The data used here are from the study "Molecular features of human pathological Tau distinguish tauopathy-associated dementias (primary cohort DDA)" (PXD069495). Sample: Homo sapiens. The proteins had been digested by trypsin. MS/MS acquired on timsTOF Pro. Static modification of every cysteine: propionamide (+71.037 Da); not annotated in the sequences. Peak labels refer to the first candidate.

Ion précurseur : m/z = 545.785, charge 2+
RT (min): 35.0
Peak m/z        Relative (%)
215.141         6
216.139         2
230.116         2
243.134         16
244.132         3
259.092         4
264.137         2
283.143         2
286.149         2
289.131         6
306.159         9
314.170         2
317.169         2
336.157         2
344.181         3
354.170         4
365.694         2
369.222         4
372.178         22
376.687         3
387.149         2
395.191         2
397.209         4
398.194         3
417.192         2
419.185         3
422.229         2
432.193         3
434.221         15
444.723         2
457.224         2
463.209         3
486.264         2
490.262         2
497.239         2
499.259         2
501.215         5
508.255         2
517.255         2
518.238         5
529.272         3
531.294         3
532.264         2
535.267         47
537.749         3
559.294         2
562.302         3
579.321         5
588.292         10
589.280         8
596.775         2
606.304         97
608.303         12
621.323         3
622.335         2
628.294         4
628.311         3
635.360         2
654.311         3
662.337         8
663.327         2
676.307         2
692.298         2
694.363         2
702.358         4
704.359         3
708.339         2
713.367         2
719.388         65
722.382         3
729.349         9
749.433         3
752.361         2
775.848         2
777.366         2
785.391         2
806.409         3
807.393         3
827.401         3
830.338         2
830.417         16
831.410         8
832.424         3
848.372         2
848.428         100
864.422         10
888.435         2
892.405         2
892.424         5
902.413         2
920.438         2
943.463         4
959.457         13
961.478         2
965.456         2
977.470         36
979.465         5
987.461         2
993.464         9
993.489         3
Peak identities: 215.141 (a2) | 230.116 (TQ internal) | 243.134 (b2) | 259.092 (EE internal) | 289.131 (y2-17) | 306.159 (y2) | 314.170 (EIA internal) | 344.181 (a3) | 354.170 (b3-18) | 372.178 (b3) | 417.192 (y3-17) | 432.193 (ATQM internal) | 434.221 (y3) | 517.255 (y4-18) | 518.238 (y4-17) | 535.267 (y4) | 588.292 (y5-18) | 589.280 (y5-17) | 606.304 (y5) | 702.358 (y6-17) | 719.388 (y6) | 830.417 (y7-18) | 831.410 (y7-17) | 848.428 (y7) | 959.457 (y8-18) | 977.470 (y8)
Best hit: LEEIATQMR
Estimated probability: 0.99
Mods: none
Theoretical neutral mass: 1089.5488 Da
Share of listed intensity explained: 69%
Bonds covered: 7 of 8
Protein: ATP-dependent 6-phosphofructokinase, platelet type (PFKP, Q01813)
Position in protein: 488-496
Measured neutral mass: 1089.555 Da
Specificity: one end was not made by the enzyme
Order not shown by the fragments: M8-R9